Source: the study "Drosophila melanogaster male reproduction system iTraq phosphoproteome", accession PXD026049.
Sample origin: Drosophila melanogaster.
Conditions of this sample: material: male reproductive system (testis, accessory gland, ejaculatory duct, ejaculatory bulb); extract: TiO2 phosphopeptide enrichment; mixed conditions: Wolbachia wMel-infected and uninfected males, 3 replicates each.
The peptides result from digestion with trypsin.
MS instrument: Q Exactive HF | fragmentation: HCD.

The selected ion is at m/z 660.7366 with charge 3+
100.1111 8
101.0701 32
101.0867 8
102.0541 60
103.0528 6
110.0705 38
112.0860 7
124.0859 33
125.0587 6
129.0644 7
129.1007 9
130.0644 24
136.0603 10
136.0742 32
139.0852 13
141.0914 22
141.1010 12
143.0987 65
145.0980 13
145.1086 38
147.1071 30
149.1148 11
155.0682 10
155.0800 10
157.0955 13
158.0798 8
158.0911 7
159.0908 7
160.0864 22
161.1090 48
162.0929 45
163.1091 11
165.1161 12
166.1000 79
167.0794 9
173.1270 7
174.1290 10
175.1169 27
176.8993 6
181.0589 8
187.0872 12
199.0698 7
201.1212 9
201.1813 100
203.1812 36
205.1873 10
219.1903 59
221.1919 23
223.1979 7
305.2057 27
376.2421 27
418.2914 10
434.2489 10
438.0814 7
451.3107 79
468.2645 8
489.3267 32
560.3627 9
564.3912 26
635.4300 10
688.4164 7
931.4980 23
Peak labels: 451.3107 (y1 +K[iTRAQ8plex]); 564.3912 (y2 +L); 635.4300 (y3 +A); 376.2421 (b1 +[iTRAQ8plex]-A); 489.3267 (b2 +I); 560.3627 (b3 +A); 688.4164 (b4 +Q); 931.4980 (b6 +EN); 101.0701 (Imm-Q); 102.0541 (Imm-E); 305.2057 (cleaved tag)
Interpretation: [iTRAQ8plex]-AIAQENITTVALK[iTRAQ8plex] [strong]
Modified residues: an iTRAQ 8-plex tag on the N-terminus and an iTRAQ 8-plex tag on K13
Precursor mass error: +0.2 ppm
Share of listed intensity explained: 24%
Bond coverage: 8 of 12
Protein's organism: Drosophila melanogaster
Stretches of unproven order: E5-N6, I7-V10